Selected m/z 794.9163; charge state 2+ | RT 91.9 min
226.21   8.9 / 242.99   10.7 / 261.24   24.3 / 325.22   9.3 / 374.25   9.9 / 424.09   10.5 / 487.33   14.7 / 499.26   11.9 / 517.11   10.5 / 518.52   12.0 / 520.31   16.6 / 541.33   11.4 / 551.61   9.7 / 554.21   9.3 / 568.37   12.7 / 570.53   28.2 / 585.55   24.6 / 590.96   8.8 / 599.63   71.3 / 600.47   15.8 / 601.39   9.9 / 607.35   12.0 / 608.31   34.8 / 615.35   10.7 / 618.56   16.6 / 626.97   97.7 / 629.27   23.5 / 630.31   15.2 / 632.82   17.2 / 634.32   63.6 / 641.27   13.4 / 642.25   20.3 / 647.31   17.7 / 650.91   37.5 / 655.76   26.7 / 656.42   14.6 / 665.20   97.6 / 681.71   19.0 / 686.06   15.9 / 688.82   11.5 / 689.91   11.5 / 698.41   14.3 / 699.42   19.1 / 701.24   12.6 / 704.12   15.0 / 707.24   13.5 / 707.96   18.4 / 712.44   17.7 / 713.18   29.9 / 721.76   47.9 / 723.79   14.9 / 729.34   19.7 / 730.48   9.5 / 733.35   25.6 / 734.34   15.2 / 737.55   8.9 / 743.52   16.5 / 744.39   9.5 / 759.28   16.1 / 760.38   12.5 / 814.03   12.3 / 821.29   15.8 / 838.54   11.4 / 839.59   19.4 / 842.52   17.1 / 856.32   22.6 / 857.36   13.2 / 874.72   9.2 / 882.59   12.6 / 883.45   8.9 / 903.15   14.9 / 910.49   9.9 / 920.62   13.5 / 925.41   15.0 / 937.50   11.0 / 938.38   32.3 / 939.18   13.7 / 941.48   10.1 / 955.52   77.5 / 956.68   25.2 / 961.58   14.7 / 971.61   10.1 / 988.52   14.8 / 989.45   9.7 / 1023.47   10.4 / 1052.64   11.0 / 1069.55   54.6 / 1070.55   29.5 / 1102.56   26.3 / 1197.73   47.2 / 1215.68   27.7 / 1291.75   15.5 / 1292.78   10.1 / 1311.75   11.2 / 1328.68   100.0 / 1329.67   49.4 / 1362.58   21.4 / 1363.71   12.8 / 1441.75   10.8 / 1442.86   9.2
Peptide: ILASNEDLVNKMIE (confidence 0.99)
Mods: none
Molecular formula: C68H117N17O24S
Monoisotopic mass: 1587.8178 Da
Error: +0.1 ppm
Explained intensity: 34%
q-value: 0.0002
Protein: Endopolyphosphatase (ppn1, Q9C1W8)
Residues whose order the peaks leave open: S4-N5, D7-L8
Annotation: y2 261.24; y4 520.31; y5 634.32; y6 733.35; y8 961.58; y11 1291.75; y12 1362.58; b5 499.26; b9 955.52; b10 1069.55; b11 1197.73; b11²⁺ 599.63; b12 1328.68; b13 1441.75; b9-H2O 937.50; y6 iso1 734.34; b9 iso1 956.68; b10 iso1 1070.55; y11 iso1 1292.78; b12 iso1 1329.67; y12 iso1 1363.71; b13 iso1 1442.86

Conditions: Origin (species): Schizosaccharomyces pombe OY26. Proteolysis was carried out with Glu-C. Recorded with CID fragmentation (instrument: LTQ Orbitrap Elite). Fragment tolerance: 0.5 m/z.